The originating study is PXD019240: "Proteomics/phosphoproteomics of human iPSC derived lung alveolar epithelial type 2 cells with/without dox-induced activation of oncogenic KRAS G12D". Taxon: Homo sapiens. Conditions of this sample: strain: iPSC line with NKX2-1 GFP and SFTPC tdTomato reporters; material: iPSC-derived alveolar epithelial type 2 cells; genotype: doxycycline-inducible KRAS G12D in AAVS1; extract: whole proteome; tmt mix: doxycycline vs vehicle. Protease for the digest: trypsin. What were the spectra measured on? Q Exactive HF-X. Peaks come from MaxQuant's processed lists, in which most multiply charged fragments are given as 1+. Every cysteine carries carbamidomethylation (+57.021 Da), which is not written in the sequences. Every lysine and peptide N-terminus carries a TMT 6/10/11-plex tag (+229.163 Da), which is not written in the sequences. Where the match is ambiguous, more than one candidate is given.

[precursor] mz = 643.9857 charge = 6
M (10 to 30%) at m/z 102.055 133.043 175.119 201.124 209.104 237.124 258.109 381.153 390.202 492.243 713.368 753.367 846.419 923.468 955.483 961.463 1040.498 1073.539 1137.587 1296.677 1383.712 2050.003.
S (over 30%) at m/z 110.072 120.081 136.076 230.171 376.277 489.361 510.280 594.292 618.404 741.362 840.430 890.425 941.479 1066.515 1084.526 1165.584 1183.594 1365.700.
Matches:
1) CFGFVTYSNVEEADAAMAASPHAVDGNTVELK | fairly high, 90%
Modified residues: only the fixed ones; Monoisotopic mass: 3857.8646 Da; Mass error: +1.5 ppm; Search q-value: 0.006; Protein: Heterogeneous nuclear ribonucleoprotein A0 (HNRNPA0, Q13151); Observed mass: 3857.871 Da; Order taken from the database: F2-G3, Y7-V29
Marked peaks:
102.055  E immonium
110.072  H immonium
120.081  F immonium
133.043  C(cam) immonium
136.076  Y immonium
201.124  internal VT
209.104  internal HA
230.171  intact tag
258.109  internal ADA
376.277  y1+
390.202  b1+
489.361  y2+
594.292  b3+
618.404  y3+
713.368  a4+
741.362  b4+
840.430  b5+
923.468  b6-H2O+
941.479  b6+